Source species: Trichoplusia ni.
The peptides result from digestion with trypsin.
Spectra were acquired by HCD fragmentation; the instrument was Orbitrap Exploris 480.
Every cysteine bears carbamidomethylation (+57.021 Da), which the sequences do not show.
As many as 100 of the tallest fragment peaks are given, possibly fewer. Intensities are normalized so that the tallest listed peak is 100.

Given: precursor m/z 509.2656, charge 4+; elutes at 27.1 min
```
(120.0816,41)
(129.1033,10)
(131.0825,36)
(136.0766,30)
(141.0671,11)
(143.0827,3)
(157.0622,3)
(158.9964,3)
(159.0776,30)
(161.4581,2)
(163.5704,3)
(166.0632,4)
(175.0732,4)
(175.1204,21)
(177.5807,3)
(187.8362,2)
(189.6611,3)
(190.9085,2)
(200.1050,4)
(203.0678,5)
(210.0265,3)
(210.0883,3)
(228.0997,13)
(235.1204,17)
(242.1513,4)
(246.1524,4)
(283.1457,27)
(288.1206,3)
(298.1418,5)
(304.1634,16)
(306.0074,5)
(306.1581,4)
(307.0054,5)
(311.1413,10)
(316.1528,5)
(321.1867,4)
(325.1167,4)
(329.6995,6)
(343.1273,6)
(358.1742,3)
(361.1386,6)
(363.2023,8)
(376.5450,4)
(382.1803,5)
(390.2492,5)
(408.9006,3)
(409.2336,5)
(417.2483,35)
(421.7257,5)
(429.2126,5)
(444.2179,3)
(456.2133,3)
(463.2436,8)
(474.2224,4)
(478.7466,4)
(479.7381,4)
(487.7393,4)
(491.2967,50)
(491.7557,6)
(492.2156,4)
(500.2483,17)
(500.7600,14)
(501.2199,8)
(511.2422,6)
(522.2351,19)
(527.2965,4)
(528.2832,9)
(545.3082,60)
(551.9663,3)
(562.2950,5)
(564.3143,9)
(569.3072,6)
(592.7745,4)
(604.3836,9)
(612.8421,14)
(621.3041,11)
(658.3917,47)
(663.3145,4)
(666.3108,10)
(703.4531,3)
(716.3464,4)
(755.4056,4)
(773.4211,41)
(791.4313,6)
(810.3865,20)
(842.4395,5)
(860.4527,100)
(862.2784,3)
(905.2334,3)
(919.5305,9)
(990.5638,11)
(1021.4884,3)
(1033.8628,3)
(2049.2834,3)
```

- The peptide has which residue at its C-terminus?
  Lysine (K)

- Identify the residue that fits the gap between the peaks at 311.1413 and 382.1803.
  The match is alanine (A): gap 71.0390, residue mass 71.0371.

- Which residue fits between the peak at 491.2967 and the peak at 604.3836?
  The interval measures 113.0869 and matches leucine or isoleucine (L/I), residue mass 113.0841.

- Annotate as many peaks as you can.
  y3 +SRK: 390.25
y4 +T: 491.30
y4(2+): 246.15
y5 +I: 604.38
y6 +V: 703.45
y8 +TD: 919.53
y9 +A: 990.56
y10(2+) +H: 564.31
y10(3+): 376.55
y11(2+) +P: 612.84
y11(3+): 408.90
y14(2+) +NKD: 791.43
b2 +FY: 311.14
b3 +A: 382.18
b7: 810.39
b12(2+): 666.31
y1-H2O: 129.10
a2: 283.15
internal-ATD: 288.12
internal-TDV-H2O: 298.14
internal-PHA: 306.16
internal-TDV: 316.15
internal-NKD: 358.17
internal-ANKD: 429.21
internal-PHATD: 522.24
internal-PHATDV: 621.30
imm. F: 120.08
imm. Y: 136.08
y11(3+) M+1: 409.23

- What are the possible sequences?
  FYAANKDPHATDVITSRK
Probability correct: 0.99

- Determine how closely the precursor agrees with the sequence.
  Calculated m/z: 509.2655; error: +0.1 ppm.

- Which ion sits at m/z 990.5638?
  The peak at m/z 990.5638 is the ion y9, which here means the last 9 residues (ATDVITSRK), charge 1+.